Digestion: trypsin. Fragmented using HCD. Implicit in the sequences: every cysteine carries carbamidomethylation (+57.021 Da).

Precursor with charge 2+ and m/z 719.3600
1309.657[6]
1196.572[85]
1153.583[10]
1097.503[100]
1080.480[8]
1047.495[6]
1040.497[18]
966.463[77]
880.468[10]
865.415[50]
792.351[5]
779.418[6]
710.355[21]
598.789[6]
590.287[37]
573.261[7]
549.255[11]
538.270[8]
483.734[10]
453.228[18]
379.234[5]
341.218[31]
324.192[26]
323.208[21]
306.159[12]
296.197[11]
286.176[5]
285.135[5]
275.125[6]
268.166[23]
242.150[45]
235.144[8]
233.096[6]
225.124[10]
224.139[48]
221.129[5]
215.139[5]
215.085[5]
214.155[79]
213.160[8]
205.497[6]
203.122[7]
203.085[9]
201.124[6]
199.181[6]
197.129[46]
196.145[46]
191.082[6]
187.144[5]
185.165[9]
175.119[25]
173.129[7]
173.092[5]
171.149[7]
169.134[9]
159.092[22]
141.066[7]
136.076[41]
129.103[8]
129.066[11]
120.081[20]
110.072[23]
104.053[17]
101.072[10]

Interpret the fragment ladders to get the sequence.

Precursor at m/z 719.3600 and 2+, hence neutral mass 1436.705 Da.

With water plus a proton (19.018) as the starting point, the y ladder from the C-terminus reads:
y1 175.119: +156.101 = R
y2 306.159: +131.040 = M
y3 453.228: +147.069 = F
y4 590.287: +137.059 = H
y6 865.415: +275.128 = a gap that fits F + Q, or K + M(+15.99) (order open)
y7 966.463: +101.048 = T
y8 1097.503: +131.040 = M
y9 1196.572: +99.069 = V
y10 1309.657: +113.085 = L/I
Intact peptide (MH+) less the final y ion: 128.06 = Q

The b-ion series, read from the N-terminus, with a start of 1.007 (one proton):
b2 242.150: +241.143 = a gap that fits L/I + Q (order open)
b3 341.218: +99.068 = V

Together the steps give QLVMT(275.128 Da)HFMR, with each open stretch written as its mass. Each L may be isoleucine.

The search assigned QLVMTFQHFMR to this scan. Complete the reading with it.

275.128 = FQ (calculated 275.127)
Whole peptide: calculated 1436.706 Da, measured 1436.705.

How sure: 99%
Labelled peaks: y8 (1097.503) | y9 (1196.572) | a2 (214.155) | y7 (966.463) | y6 (865.415) | b2-H2O (224.139) | b2 (242.150) | y4 (590.287) | b3 (341.218) | b3-NH3 (324.192) | y1 (175.119) | imm(H) (110.072) | prec-H2O 2+ (710.355) | b3-H2O (323.208) | imm(F) (120.081) | y3 (453.228) | imm(M) (104.053) | y2 (306.159) | y8 2+ (549.255) | b2-NH3 (225.124) | y7 2+ (483.734) | a1 (101.072) | LV-CO internal (185.165) | y8-NH3 (1080.480) | LV internal (213.160) | y4-NH3 (573.261) | MT internal (233.096) | y9 2+ (598.789) | y10 (1309.657) | HF internal (285.135) | MT-H2O internal (215.085)